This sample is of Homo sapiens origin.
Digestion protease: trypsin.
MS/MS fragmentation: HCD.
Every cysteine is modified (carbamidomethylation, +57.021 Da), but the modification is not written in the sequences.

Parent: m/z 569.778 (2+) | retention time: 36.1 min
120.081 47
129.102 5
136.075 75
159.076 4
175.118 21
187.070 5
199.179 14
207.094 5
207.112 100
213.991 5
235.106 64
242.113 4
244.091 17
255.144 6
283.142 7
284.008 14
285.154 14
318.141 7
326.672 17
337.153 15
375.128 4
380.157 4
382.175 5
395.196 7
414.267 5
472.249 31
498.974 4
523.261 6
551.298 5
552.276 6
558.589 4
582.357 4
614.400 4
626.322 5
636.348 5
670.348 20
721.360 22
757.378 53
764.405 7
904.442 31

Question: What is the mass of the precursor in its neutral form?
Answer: 1137.541 Da, found by subtracting 1.00728 from the m/z and multiplying the difference by 2.

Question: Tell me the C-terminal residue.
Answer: R, arginine.

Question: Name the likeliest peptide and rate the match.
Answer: {"AYFSTPPAQ(deam)R": "secure"}

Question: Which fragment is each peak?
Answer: {"175.118": "y1", "472.249": "y4", "285.154": "y5²⁺", "670.348": "y6", "757.378": "y7", "904.442": "y8", "235.106": "b2", "382.175": "b3", "552.276": "y5-NH3", "326.672": "y6-H2O²⁺", "207.112": "a2", "120.081": "immonium F", "136.075": "immonium Y"}